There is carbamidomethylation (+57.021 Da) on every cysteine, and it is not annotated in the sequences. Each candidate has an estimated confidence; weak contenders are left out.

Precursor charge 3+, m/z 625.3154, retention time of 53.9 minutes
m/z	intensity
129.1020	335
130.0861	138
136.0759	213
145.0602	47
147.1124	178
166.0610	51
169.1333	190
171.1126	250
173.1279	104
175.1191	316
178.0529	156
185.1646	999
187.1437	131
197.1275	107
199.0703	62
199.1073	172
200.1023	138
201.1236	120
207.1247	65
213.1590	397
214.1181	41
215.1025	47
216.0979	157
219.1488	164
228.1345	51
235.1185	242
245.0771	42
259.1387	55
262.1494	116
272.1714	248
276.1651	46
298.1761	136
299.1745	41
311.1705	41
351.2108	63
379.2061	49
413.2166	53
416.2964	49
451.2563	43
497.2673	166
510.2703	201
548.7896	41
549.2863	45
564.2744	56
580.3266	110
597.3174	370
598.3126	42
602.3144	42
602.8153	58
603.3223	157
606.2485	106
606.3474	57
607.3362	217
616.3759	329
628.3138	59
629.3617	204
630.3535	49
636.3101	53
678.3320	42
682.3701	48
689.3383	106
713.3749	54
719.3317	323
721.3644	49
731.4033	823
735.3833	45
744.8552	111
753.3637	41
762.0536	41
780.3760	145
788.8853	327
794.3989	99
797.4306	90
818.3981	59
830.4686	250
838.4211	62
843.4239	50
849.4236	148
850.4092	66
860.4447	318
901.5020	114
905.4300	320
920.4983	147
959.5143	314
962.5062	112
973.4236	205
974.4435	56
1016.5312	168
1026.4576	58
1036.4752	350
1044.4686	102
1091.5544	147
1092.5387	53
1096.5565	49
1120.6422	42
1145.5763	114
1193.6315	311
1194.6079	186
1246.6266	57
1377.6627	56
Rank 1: TPVAQMTEDAVDAERLK (0.99)
Mods: none
Formula: C78H132N22O29S
Calculated mass: 1872.9251 Da
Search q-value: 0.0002
Species: Homo sapiens
Order not fixed by the main ion series: T1-P2, A13-E14, R15-L16
Assigned peaks: 129.1020 is y1-H2O | 130.0861 is y1-NH3 | 147.1124 is y1 | 171.1126 is a2 | 199.1073 is b2 | 298.1761 is b3 | 416.2964 is y3 | 451.2563 is y8++ | 497.2673 is b5 | 616.3759 is y5 | 628.3138 is b6 | 689.3383 is y12++ | 731.4033 is y6 | 744.8552 is y13-NH3++ | 753.3637 is y13++ | 780.3760 is y14-NH3++ | 788.8853 is y14++ | 830.4686 is y7 | 838.4211 is y15++ | 901.5020 is y8 | 973.4236 is b9 | 1016.5312 is y9 | 1026.4576 is b10-H2O | 1044.4686 is b10 | 1145.5763 is y10 | 1246.6266 is y11 | 1377.6627 is y12

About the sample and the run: This one is from Homo sapiens. Sample details: material: depleted plasma; treatment: adalimumab; clinical group: axial spondyloarthritis, responder. Cleavage enzyme: trypsin. Mass spectrometer: Q Exactive HF.